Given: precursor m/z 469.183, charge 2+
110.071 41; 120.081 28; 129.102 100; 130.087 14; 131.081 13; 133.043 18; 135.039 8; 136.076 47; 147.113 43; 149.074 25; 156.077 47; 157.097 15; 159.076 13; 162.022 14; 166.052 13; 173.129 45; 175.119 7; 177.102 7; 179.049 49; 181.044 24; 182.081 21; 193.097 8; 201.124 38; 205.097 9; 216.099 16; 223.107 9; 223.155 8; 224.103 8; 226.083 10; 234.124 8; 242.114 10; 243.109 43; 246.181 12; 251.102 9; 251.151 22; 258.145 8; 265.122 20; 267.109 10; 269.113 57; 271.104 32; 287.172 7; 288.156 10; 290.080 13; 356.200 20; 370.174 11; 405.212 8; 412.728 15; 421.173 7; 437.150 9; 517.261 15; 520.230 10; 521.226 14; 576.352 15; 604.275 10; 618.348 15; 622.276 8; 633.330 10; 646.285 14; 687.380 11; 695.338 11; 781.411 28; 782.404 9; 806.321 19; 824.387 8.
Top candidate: MC(+57.02)EFVDH (moderate)
Observed mass: 936.351 Da
Fragment matches:
m/z 110.071: immonium H
m/z 120.081: immonium F
m/z 133.043: immonium C(cam)
m/z 156.077: y1
m/z 271.104: y2
m/z 370.174: y3
m/z 646.285: y5
m/z 806.321: y6

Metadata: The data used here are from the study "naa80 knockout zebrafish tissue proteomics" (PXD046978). Species sampled: Danio rerio. Tissue lysis in NP-40 buffer, reduction/alkylation, protein aggregation capture on magnetic beads, trypsin/LysC digestion, C18 desalting; nanoLC 50 cm C18, 195 min gradient, Orbitrap Exploris 480 DDA Top15 HCD. Experimental condition: material: gut; genotype: wild type. Proteins were proteolysed with trypsin. Spectra from Orbitrap Exploris 480, fragmentation method HCD.